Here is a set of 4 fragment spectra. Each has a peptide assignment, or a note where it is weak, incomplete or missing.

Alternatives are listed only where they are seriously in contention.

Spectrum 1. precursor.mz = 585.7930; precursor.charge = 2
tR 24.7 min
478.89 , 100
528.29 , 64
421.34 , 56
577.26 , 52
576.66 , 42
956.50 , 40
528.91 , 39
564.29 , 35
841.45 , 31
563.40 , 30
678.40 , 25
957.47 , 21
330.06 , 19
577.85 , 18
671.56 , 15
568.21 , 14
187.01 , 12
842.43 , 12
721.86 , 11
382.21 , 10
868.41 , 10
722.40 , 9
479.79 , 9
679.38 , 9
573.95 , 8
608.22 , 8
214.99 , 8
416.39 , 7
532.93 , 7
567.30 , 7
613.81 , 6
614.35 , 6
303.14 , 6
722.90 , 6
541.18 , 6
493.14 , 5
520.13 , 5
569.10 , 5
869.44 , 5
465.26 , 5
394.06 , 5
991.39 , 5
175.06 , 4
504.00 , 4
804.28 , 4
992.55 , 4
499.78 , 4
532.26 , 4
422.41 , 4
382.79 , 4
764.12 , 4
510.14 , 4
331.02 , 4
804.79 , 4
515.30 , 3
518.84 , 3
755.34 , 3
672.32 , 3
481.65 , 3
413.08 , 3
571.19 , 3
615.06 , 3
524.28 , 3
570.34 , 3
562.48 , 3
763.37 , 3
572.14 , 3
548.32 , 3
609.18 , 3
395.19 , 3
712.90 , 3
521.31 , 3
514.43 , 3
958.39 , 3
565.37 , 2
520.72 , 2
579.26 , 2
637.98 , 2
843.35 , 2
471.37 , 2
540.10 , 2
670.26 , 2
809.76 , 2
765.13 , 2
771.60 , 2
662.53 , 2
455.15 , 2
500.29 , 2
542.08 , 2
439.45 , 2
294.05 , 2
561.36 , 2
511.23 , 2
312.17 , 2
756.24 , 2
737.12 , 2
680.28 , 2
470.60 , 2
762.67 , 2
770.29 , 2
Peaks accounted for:
175.06 → y1
303.14 → y2
416.39 → y3
563.40 → y4
678.40 → y5
841.45 → y6
421.34 → y6^2+
956.50 → y7
478.89 → y7^2+
528.29 → y8^2+
330.06 → b3
493.14 → b4
608.22 → b5
755.34 → b6
868.41 → b7
312.17 → b3-H2O
187.01 → a2
577.26 → precursor-H2O^2+
609.18 → b5 M+1
679.38 → y5 M+1
756.24 → b6 M+1
842.43 → y6 M+1
869.44 → b7 M+1
957.47 → y7 M+1
Call: DVDYDFLKR - 99%

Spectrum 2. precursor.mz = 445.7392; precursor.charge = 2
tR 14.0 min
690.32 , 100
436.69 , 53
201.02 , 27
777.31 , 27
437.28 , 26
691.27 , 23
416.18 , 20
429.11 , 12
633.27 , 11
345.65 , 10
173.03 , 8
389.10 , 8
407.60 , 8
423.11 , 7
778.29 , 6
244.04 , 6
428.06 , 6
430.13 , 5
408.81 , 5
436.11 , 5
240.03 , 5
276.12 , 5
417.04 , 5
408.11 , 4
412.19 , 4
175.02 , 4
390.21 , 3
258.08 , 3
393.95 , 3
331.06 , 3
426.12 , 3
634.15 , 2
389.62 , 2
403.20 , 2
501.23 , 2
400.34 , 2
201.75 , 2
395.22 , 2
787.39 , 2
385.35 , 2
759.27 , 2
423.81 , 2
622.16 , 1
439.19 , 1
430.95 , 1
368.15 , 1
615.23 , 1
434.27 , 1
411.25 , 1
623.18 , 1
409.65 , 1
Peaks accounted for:
175.02 → y1
276.12 → y2
389.10 → y3
258.08 → y2-H2O
436.69 → precursor-H2O^2+
Call: EESRITR - 25%; or LSWLDTR - 5%

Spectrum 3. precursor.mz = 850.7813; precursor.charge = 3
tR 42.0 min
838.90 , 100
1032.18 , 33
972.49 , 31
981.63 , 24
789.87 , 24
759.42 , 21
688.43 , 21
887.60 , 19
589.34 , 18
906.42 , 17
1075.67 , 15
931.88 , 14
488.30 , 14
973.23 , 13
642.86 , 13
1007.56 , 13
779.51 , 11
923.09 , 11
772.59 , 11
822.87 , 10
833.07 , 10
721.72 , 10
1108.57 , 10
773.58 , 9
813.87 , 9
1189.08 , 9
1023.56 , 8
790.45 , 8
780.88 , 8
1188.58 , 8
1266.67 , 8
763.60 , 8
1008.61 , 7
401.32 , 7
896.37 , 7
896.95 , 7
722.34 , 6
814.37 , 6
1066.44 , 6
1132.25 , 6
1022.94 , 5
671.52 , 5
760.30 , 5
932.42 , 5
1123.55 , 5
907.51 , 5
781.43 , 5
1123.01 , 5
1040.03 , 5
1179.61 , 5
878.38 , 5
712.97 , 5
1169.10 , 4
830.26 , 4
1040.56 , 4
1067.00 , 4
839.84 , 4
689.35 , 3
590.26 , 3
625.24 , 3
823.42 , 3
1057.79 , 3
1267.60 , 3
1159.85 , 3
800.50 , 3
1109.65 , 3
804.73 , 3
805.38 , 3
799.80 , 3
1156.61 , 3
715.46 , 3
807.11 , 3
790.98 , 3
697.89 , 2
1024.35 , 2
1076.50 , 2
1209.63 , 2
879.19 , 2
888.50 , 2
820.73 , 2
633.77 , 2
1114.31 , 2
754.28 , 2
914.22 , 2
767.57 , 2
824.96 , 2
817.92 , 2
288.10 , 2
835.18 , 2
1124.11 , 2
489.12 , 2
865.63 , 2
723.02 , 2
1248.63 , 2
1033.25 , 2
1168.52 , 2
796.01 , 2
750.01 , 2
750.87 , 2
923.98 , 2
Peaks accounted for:
488.30 → y4
589.34 → y5
688.43 → y6
759.42 → y7
906.42 → y8
1007.56 → y9
1108.57 → y10
1209.63 → y11
1266.67 → y12
697.89 → y13^2+
789.87 → y15^2+
1040.03 → y19^2+
779.51 → y21^3+
715.46 → b6
972.49 → b8
1156.61 → b10
642.86 → b11^2+
721.72 → b13^2+
772.59 → b14^2+
822.87 → b15^2+
896.37 → b16^2+
931.88 → b17^2+
981.63 → b18^2+
1032.18 → b19^2+
1189.08 → b22^2+
780.88 → y15-H2O^2+
813.87 → b15-H2O^2+
887.60 → b16-H2O^2+
923.09 → b17-H2O^2+
1075.67 → y20^2+ or b20^2+
489.12 → y4 M+1
590.26 → y5 M+1
689.35 → y6 M+1
760.30 → y7 M+1
907.51 → y8 M+1
1008.61 → y9 M+1
1109.65 → y10 M+1
Call: LTWASRQEPSQGTTTFAVTSILR - 99%

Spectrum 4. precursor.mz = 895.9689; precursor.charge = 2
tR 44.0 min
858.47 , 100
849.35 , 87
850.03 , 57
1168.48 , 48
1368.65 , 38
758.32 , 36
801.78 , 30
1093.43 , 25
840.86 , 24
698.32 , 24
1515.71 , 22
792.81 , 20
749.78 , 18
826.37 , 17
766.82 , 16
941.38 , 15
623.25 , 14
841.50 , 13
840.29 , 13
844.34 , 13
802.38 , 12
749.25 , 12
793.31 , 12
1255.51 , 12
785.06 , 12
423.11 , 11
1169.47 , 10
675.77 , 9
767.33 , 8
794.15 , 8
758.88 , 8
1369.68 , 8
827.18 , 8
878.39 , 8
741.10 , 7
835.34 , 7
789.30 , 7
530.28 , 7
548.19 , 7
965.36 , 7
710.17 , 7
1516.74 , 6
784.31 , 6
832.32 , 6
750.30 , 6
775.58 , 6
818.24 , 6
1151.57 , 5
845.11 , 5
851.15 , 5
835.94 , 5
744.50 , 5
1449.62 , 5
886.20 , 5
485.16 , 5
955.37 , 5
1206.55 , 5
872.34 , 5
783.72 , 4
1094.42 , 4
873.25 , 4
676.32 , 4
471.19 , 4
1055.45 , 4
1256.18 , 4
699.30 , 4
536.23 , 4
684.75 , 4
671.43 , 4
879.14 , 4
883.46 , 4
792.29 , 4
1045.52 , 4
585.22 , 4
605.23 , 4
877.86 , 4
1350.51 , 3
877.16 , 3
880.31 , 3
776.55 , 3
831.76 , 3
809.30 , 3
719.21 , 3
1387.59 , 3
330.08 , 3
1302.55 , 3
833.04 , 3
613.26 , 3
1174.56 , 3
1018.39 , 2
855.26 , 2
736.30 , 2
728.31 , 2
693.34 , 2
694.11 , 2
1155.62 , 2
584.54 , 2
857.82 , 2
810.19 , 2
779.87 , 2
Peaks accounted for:
423.11 → y4
536.23 → y5
623.25 → y6
736.30 → y7
965.36 → y9
1093.43 → y10
1206.55 → y11
1449.62 → y13
789.30 → y14^2+
471.19 → b4
585.22 → b5
698.32 → b6
826.37 → b7
941.38 → b8
1055.45 → b9
1168.48 → b10
1255.51 → b11
1368.65 → b12
1515.71 → b13
758.32 → b13^2+
801.78 → b14^2+
858.47 → b15^2+
605.23 → y6-H2O
832.32 → y8-H2O
1302.55 → y12-H2O
809.30 → b7-NH3
1151.57 → b10-NH3
849.35 → b15-H2O^2+
699.30 → b6 M+1
827.18 → b7 M+1
1094.42 → y10 M+1
1169.47 → b10 M+1
1369.68 → b12 M+1
1516.74 → b13 M+1
Call: NVKENIQDNISLFSLG - 99%

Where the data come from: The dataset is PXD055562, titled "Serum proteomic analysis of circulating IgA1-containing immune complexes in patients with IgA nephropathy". Sample organism: Homo sapiens. Peptides were produced with trypsin as the protease. Instrument for these spectra: LTQ Orbitrap Velos. Fragment masses are of low resolution, good to about 0.5 m/z.